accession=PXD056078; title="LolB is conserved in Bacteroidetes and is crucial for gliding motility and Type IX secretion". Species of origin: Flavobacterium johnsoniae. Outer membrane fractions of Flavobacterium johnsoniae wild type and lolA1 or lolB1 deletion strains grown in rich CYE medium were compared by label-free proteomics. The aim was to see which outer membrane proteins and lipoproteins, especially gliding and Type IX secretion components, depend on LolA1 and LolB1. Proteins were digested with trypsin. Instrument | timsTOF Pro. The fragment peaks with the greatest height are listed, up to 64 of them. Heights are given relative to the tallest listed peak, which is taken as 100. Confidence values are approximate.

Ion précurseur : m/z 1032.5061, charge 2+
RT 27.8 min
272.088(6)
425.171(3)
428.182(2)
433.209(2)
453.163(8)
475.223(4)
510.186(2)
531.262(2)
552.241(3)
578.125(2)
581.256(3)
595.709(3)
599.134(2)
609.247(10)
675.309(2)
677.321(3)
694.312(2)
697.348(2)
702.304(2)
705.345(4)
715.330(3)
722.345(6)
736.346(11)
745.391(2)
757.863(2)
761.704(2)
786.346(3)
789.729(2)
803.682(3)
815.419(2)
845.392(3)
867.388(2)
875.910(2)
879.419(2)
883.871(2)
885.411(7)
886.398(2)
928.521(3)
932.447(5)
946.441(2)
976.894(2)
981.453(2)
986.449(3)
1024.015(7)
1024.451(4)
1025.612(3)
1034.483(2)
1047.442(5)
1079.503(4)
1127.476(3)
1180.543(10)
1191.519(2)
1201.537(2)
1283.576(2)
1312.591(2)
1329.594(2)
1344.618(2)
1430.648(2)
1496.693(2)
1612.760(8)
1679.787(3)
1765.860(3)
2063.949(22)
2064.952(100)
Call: TVLANSGTAIM[+15.9949]GSAVAEGENR
ID confidence: 90%
Also possible: -
Modifications: oxidation on M11
Calculated mass: 2062.9953 Da
Mass error: +1.1 ppm
Backbone bonds with an ion: 7 of 20
Protein's organism: Flavobacterium johnsoniae
Ion assignments:
475.22 → y4
675.31 → y6 +AE
932.45 → y9 +SAV
1679.79 → y17
875.91 → y18^2 +A
815.42 → b9
928.52 → b10 +I
867.39 → y18-NH3^2
1024.02 → p-NH3^2
Further peaks fit a co-eluting peptide: SSDYVGLYTTNQTTTDNGK/2 at m/z 1032.97, with y4 433.21, b4 453.16, y7 736.35, b9 986.45, y10 1079.50, y11 1180.54, b11 1201.54, b12 1329.59, b13 1430.65